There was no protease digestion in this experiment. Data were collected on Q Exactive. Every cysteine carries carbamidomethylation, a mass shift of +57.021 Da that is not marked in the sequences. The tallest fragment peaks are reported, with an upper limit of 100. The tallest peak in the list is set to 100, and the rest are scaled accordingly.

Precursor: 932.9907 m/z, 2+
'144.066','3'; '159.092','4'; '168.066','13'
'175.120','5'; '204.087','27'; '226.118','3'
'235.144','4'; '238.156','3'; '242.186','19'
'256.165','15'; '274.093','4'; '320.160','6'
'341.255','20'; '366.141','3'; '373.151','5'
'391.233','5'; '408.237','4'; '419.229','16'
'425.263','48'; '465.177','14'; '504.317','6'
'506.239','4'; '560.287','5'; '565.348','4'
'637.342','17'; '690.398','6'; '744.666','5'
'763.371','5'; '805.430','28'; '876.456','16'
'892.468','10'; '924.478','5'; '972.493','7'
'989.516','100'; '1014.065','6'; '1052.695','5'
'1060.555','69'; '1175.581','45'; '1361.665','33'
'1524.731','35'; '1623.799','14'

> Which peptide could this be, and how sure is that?
  IKVYWDAPSPAPDHIR (confidence 0.99)

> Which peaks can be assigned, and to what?
y1 (175.120); y3 (425.263); y5 (637.342); y8 (892.468); y9 (989.516); y11 (1175.581); y12 (1361.665); y13 (1524.731); y14 (1623.799); b2 (242.186); b3 (341.255); b4 (504.317); b5 (690.398); b6 (805.430); b7 (876.456); b9 (1060.555); y3-17 (408.237); y9-17 (972.493); prec-17^2 (924.478); int(WDA) (373.151); int(KVY) (391.233); int(YWD) (465.177); W immonium (159.092)

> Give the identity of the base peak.
The m/z 989.516 peak is y9, meaning the last 9 residues (PSPAPDHIR), charge 1+.

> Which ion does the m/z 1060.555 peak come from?
The peak at m/z 1060.555 belongs to b9, i.e. the first 9 residues (IKVYWDAPS), charge 1+.

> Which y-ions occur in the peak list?
y1, y3, y5, y8, y9, y11, y12, y13 and y14.